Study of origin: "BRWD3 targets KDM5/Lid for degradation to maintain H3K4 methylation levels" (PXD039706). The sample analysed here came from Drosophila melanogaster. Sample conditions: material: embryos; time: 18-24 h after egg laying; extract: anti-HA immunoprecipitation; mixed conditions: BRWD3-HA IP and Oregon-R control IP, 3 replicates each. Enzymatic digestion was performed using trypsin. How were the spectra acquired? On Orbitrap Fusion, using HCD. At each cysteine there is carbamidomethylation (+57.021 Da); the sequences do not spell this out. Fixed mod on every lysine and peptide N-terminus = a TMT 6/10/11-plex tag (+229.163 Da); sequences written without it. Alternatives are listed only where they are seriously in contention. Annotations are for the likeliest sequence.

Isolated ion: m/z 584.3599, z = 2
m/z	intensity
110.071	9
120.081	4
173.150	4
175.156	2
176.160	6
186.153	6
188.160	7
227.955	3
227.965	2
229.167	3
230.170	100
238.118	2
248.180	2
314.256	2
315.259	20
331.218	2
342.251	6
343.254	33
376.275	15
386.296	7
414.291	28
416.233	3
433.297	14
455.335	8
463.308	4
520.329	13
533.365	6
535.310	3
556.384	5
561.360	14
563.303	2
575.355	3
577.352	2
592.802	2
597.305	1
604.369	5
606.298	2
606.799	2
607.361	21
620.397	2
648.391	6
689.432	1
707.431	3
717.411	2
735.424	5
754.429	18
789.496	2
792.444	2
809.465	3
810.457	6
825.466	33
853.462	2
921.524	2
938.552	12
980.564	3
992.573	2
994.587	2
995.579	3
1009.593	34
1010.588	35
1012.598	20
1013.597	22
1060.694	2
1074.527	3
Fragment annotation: 120.081 -> immonium F, 230.170 -> cleaved tag, 315.259 -> a1, 343.254 -> b1, 376.275 -> y1, 386.296 -> a2, 414.291 -> b2, 433.297 -> y2, 520.329 -> y3, 533.365 -> a3, 561.360 -> b3, 575.355 -> prec-H2O++, 607.361 -> y4, 620.397 -> a4, 648.391 -> b4, 707.431 -> a5, 717.411 -> b5-H2O, 735.424 -> b5, 754.429 -> y5, 792.444 -> b6, 825.466 -> y6
Proposed peptides:
  LAFSSGK (0.99)
Elemental formula: C48[13C]8H92N10[15N]2O14
Calculated mass: 1166.7065 Da
Precursor mass error: -1.1 ppm
Matched intensity: 58%
Bond coverage: 6 of 6
Measured neutral mass: 1166.705 Da
Order not fixed by the main ion series: none